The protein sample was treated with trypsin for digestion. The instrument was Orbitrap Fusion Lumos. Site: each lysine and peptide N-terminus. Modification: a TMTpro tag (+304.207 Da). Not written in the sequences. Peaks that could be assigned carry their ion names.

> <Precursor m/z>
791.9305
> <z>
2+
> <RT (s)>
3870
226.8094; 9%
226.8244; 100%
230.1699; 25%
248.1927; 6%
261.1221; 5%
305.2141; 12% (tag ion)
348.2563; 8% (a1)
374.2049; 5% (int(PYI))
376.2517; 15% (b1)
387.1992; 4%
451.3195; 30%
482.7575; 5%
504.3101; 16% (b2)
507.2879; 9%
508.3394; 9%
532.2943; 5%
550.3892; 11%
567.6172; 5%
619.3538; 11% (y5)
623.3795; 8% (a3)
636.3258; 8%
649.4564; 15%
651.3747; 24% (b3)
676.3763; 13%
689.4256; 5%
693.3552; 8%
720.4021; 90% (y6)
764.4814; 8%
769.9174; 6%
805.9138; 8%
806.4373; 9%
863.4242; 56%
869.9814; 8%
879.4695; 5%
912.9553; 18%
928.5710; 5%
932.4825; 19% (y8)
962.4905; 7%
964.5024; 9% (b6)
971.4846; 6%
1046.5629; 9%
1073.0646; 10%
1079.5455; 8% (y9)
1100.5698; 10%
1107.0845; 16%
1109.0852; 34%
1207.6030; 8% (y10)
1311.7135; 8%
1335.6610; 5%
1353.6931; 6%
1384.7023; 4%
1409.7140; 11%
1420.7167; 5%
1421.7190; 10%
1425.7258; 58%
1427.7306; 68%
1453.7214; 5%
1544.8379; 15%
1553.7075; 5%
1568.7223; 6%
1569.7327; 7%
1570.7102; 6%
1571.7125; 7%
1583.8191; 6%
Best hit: AQFPDTPYIAR
Assignment confidence: very high, 99%
PTMs: only the fixed ones
Molecular formula: C67[13C]7H112N16[15N]2O20
Share of listed intensity explained: 25%
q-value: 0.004
Neutral mass: 1581.846 Da
Stretches of unproven order: P4-D5, P7-R11